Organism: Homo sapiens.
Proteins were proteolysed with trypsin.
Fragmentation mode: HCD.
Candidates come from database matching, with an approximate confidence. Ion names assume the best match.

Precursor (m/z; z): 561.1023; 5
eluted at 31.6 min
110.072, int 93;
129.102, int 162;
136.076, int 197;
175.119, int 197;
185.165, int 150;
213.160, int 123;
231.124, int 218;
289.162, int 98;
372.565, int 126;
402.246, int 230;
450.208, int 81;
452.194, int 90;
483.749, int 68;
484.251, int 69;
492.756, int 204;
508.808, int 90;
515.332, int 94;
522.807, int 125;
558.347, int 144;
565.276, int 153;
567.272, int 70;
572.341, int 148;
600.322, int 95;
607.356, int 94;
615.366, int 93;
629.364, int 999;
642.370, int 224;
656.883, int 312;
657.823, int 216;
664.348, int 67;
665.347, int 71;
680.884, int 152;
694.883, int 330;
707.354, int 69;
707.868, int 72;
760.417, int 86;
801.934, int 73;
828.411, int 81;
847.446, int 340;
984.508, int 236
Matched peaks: 175.12 y1+ +R; 289.16 y2+ +N; 402.25 y3+ +L; 515.33 y4+ +I; 629.36 y5+ +N; 760.42 y6+ +M; 847.45 y7+ +S; 984.51 y8+ +H; 492.76 y8++; 600.32 y10++ +SK; 522.81 b10++; 572.34 b11++ +V; 694.88 b13++ +NM; 801.93 b15++ +VD; 483.75 y8-H2O++; 110.07 imm. H; 484.25 y8-H2O++ M+1
Candidate: TGRFGKRGLAVNMVDSKHSMNILNR
Assignment confidence: almost certain, 99%
Formula: C118H201N41O34S2
Precursor neutral mass: 2800.475 Da